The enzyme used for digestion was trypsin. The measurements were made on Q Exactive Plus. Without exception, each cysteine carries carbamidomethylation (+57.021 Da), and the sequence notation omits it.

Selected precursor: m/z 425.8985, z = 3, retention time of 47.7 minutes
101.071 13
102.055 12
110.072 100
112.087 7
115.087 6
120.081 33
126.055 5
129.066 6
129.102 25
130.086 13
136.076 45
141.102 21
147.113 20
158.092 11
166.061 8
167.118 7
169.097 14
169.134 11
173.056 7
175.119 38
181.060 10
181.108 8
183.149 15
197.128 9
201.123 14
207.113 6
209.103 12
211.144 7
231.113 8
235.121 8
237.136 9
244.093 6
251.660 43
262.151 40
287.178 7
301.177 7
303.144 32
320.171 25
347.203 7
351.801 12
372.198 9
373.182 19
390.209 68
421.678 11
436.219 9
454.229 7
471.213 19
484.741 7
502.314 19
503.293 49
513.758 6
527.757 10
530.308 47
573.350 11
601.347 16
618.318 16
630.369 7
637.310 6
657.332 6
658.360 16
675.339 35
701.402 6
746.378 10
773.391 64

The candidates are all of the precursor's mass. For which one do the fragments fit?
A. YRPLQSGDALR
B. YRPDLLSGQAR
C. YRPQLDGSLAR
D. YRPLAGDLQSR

Answer: D
b and y ions matched to peaks: 6 for A, 2 for B, 6 for C and 13 for D.

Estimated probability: 0.99
Interpreted peaks:
y1	175.119
y2	262.151
y3	390.209
y4	503.293
y5	618.318
y6	675.339
y7	746.378
b2	320.171
b4	530.308
b5	601.347
b5++	301.177
b6	658.360
b7	773.391
y1-NH3	158.092
y3-H2O	372.198
y3-NH3	373.182
y6-H2O	657.332
b2-NH3	303.144
a4	502.314
a5	573.350
a6	630.369
internal AG	129.066
internal GD	173.056
internal PL-CO	183.149
internal PL	211.144
internal AGD	244.093
internal PLAGD	454.229
imm Q	101.071
imm R-NH3	112.087
imm Y	136.076